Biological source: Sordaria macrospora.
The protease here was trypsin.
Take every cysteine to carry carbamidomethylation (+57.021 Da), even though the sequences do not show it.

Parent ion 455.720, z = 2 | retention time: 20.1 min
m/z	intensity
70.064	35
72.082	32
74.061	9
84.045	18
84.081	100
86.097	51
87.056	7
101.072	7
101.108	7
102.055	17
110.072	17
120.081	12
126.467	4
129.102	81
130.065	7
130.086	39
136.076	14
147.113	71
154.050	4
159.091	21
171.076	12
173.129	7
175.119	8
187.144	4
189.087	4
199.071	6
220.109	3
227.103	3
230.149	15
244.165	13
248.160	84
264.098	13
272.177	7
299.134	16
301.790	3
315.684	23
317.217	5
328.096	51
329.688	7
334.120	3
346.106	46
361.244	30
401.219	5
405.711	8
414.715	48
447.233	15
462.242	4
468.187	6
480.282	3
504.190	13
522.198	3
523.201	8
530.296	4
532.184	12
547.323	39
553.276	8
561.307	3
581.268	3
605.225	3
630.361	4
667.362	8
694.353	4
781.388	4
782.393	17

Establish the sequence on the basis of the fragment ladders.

The precursor at m/z 455.720 with charge 2+ has a neutral mass of 909.425 Da.

y-ion ladder, read starting at the C-terminus, from H2O plus a proton (19.018):
y1 147.113: +128.095 = K
y2 248.160: +101.047 = T
y3 361.244: +113.084 = L/I
y4 547.323: +186.079 = W
y5 694.353: +147.030 = M(+15.99)
y6 781.388: +87.035 = S
Interval from the last y ion to the full peptide (MH+): 129.04 = E

Calculated mass 909.427 Da; matched peptide ESM[+15.9949]WITK. The masses do not tell L from I, so that choice is not read from the ladders.

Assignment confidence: 0.99
Marked peaks:
immonium T: 74.061
immonium E-H2O: 84.045
immonium K-NH3: 84.081
immonium L/I: 86.097
immonium K: 101.108
a1: 102.055
y1-H2O: 129.102
y1-NH3: 130.086
y1: 147.113
immonium W: 159.091
a2: 189.087
b2-H2O: 199.071
y2-H2O: 230.149
y2: 248.160
b3-H2O: 346.106
y3: 361.244
int. WIT: 401.219
y4-NH3: 530.296
b4-H2O: 532.184
y4: 547.323
y5-CH4SO: 630.361
y5: 694.353
y6: 781.388